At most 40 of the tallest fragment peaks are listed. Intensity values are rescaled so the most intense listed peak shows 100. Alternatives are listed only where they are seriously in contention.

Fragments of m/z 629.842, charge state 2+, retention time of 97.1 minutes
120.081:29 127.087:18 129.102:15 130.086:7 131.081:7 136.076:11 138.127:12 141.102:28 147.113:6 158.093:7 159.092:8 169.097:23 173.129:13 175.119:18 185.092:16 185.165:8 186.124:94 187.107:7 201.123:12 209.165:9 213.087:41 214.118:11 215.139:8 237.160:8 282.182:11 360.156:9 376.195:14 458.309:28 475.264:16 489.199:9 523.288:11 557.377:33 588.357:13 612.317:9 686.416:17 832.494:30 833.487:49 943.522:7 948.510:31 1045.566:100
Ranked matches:
#1 NVPDFEVGLLR | 99%
Modifications: none
Calculated monoisotopic mass: 1257.6717 Da
Explained intensity: 63%
Assignments: imm(F) (120.081), y1-NH3 (158.093), y1 (175.119), int. PD-CO (185.092), a2 (186.124), int. PD (213.087), b2 (214.118), int. PDF (360.156), y4 (458.309), int. PDFE (489.199), y9++ (523.288), y5 (557.377), y6 (686.416), y7 (833.487), y8 (948.510), y9 (1045.566)

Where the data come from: Cell pellets lysed by bead beating in TEAB/NaDOC/B-PER, TCA precipitation, reduction, alkylation, trypsin digestion, HLB SPE; nanoLC C18 (EASY-nLC 1200) with Q Exactive Plus Orbitrap, DDA top 10, label-free quantification. Conditions of this sample: organism: Clostridium kluyveri-dominated enrichment culture; material: cell pellet; medium: mineral medium. Protease used: trypsin. These are HCD spectra.